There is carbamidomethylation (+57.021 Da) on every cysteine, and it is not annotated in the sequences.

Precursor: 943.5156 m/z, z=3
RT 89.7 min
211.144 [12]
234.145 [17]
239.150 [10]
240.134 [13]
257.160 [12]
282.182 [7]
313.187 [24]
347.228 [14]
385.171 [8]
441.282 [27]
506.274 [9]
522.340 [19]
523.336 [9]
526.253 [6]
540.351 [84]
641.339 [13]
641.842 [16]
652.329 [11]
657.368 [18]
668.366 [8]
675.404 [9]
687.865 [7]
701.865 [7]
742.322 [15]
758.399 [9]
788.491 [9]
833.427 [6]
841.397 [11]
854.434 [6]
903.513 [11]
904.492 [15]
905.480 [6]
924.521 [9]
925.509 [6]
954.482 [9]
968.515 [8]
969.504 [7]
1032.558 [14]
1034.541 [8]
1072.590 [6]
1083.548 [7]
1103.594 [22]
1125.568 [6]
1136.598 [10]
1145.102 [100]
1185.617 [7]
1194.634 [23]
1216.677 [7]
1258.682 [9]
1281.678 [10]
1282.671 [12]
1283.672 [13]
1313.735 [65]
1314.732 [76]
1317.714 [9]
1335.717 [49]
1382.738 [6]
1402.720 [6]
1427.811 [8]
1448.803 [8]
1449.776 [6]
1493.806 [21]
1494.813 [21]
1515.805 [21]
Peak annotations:
211.144: internal-LP
234.145: y2
257.160: internal-QK
282.182: internal-PLA
313.187: b3
347.228: y3
385.171: internal-PTAD
441.282: b4
522.340: b5-H2O
526.253: internal-PLAED
540.351: b5
652.329: b12++
657.368: y12++
675.404: y6
701.865: b13++
758.399: b14++
788.491: y7
903.513: y8
924.521: b9
1032.558: y9
1103.594: y10
1145.102: y21++
1185.617: y22-H2O++
1194.634: y22++
1216.677: y11
1258.682: y23++
1313.735: y12
1314.732: y12 isotope
1402.720: b13
1515.805: b14
Rank 1: LAQKVPTADLEDVLPLAEDITNILSK, carrying a sodium ion in place of a proton (+21.982 Da) at an undetermined site [90%]
Precursor neutral mass: 2827.525 Da

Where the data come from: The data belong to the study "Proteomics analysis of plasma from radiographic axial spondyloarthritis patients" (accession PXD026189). Derived from Homo sapiens. Conditions of this sample: material: depleted plasma; time: baseline; treatment: none (pre-treatment); clinical group: axial spondyloarthritis, non-responder. Digested with trypsin. Source instrument: Q Exactive HF.